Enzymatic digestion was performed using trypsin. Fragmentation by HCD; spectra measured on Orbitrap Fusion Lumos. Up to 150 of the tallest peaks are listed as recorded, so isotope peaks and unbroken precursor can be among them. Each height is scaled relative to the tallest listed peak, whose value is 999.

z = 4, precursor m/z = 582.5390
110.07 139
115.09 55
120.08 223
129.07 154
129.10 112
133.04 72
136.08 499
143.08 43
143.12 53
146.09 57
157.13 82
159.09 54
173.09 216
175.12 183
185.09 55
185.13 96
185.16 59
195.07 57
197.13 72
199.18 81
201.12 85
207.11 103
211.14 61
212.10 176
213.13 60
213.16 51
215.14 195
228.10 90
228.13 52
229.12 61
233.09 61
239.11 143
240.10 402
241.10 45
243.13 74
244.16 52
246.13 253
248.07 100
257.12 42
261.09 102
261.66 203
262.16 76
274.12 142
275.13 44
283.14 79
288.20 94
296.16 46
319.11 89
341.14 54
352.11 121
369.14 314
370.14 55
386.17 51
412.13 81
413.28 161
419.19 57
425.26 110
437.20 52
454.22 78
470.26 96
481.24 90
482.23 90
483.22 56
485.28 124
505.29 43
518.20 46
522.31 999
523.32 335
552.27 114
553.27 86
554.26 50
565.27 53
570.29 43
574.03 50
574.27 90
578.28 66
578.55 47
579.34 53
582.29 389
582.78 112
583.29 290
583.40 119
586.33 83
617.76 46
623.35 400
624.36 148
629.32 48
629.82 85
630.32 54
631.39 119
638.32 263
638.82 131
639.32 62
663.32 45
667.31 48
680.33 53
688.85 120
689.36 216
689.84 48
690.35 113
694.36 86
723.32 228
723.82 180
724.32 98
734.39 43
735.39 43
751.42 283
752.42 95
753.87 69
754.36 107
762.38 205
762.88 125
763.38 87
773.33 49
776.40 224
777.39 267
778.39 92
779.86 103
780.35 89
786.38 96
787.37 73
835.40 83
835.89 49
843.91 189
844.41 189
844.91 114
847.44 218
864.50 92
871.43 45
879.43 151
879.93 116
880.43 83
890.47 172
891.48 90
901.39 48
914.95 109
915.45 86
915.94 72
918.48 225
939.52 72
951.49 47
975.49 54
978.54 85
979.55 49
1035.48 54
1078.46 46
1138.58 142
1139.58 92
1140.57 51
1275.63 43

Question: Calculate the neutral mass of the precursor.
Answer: The expression (m/z − 1.00728) × 4 evaluates to 2326.127 Da.

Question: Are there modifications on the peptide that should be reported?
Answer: Reportable modification: yes; carbamidomethylation on C11.

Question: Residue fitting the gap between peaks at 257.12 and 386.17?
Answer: Gap of 129.05 observed, consistent with residue mass 129.04 for glutamate (E).

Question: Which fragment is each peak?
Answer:
mz,ion
175.12,y(1)+
288.20,y(2)+
425.26,y(3)+
213.13,y(3)++
522.31,y(4)+
261.66,y(4)++
623.35,y(5)+
751.42,y(6)+
864.50,y(7)+
978.54,y(8)+
1138.58,y(9)+
1275.63,y(10)+
638.32,y(10)++
688.85,y(11)++
762.38,y(12)++
843.91,y(13)++
879.43,y(14)++
914.95,y(15)++
257.12,b(2)+
386.17,b(3)+
570.29,b(5)+
505.29,y(4)-NH3+
734.39,y(6)-NH3+
629.32,y(10)-H2O++
629.82,y(10)-NH3++
680.33,y(11)-NH3++
753.87,y(12)-NH3++
835.40,y(13)-NH3++
239.11,b(2)-H2O+
240.10,b(2)-NH3+
369.14,b(3)-NH3+
481.24,b(4)-H2O+
482.23,b(4)-NH3+
552.27,b(5)-H2O+
553.27,b(5)-NH3+
786.38,b(7)-H2O+
1035.48,b(9)-NH3+
723.32,b(12)-H2O++
779.86,b(13)-H2O++
578.28,precursor-NH3++++
115.09,internal AA-CO
143.08,internal AA
157.13,internal LA-CO
185.13,internal LA
215.14,internal EL-CO
228.13,internal NL
243.13,internal EL
483.22,internal AYFT
110.07,imm H
120.08,imm F
133.04,imm C(cam)
136.08,imm Y
241.10,b(2)-NH3+ iso1
262.16,y(4)++ iso1
370.14,b(3)-NH3+ iso1
523.32,y(4)+ iso1
624.36,y(5)+ iso1
630.32,y(10)-NH3++ iso1
638.82,y(10)++ iso1
723.82,b(12)-H2O++ iso1
724.32,b(12)-H2O++ iso2
752.42,y(6)+ iso1
762.88,y(12)++ iso1
763.38,y(12)++ iso2
844.41,y(13)++ iso1
844.91,y(13)++ iso2
879.93,y(14)++ iso1
880.43,y(14)++ iso2
915.45,y(15)++ iso1
979.55,y(8)+ iso1
1139.58,y(9)+ iso1
1140.57,y(9)+ iso2

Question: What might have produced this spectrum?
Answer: QQELAAYFTHC[+57.0215]NLQTPHLR
P(correct): 99%

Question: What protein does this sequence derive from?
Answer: Coatomer subunit alpha-1 (At1g62020, Q94A40), residues 1076 to 1094; the same sequence is also encoded elsewhere (other genes: 3).